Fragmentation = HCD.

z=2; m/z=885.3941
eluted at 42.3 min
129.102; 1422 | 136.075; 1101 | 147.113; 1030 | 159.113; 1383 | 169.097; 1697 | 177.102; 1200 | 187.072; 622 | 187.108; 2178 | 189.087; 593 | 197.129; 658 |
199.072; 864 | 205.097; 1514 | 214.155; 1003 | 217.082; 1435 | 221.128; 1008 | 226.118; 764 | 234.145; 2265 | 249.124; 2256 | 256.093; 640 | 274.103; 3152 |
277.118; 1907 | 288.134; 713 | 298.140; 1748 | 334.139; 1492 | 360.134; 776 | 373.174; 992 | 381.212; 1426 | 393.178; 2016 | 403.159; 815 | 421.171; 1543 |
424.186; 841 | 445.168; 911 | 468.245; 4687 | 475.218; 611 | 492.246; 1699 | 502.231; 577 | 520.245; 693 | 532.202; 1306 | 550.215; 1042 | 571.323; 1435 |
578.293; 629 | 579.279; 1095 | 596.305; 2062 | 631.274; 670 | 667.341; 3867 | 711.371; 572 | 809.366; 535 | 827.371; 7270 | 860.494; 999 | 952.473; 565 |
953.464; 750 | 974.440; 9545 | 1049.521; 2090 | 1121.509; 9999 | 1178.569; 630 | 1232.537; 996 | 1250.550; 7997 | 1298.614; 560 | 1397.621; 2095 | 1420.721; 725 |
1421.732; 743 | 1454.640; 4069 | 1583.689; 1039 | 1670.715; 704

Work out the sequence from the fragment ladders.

The uncharged mass of the precursor at m/z 885.3941 (2+) is 1768.774 Da.

y series read C-terminus first; origin at water plus a proton (19.018):
y1 147.113: +128.095 = K
y2 234.145: +87.032 = S
y3 381.212: +147.067 = F
y4 468.245: +87.033 = S
y5 596.305: +128.060 = Q
y6 667.341: +71.036 = A
y7 827.371: +160.030 = C(+57.02)
y8 974.440: +147.069 = F
y9 1121.509: +147.069 = F
y10 1250.550: +129.041 = E
y11 1397.621: +147.071 = F
y12 1454.640: +57.019 = G
y13 1583.689: +129.049 = E
y14 1670.715: +87.026 = S
End of the y ladder to MH+: 99.07 = V

The b ladder begins at 1.007 (a proton) and is read from the N-terminus:
b2 187.108: +186.101 = a mass that would fit S + V
b ion 373.174: +186.066 = a mass that would fit W, or A + D, or E + G
b ion 520.245: +147.071 = F

The match is the peptide VSEGFEFFC[Carbamidomethyl]AQSFSK. Its calculated mass is 1768.777 Da.

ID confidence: 99%
Fragment ions: y1 +K (147.113), y2 +S (234.145), y3 +F (381.212), y4 +S (468.245), y5 +Q (596.305), y6 +A (667.341), y7 +C[Carbamidomethyl] (827.371), y8 +F (974.440), y9 +F (1121.509), y10 +E (1250.550), y11 +F (1397.621), y12 +G (1454.640), y13 +E (1583.689), y14 +S (1670.715), b2 +VS (187.108), b4 +EG (373.174), b5 +F (520.245), y1-H2O (129.102), y5-H2O (578.293), y5-NH3 (579.279), y7-H2O (809.366), y10-H2O (1232.537), b2-H2O (169.097), b3-H2O (298.140), b5-H2O (502.231), b6-H2O (631.274), a2 (159.113), a5 (492.246), internal-GF-CO (177.102), internal-EG (187.072), internal-SE-CO (189.087), internal-SE-H2O (199.072), internal-GF (205.097), internal-SE (217.082), internal-FE-CO (249.124), internal-SEG-H2O (256.093), internal-SEG (274.103), internal-FE (277.118), internal-EGF (334.139), internal-C[Carbamidomethyl]AQ (360.134), internal-SEGF (421.171), internal-FEF (424.186)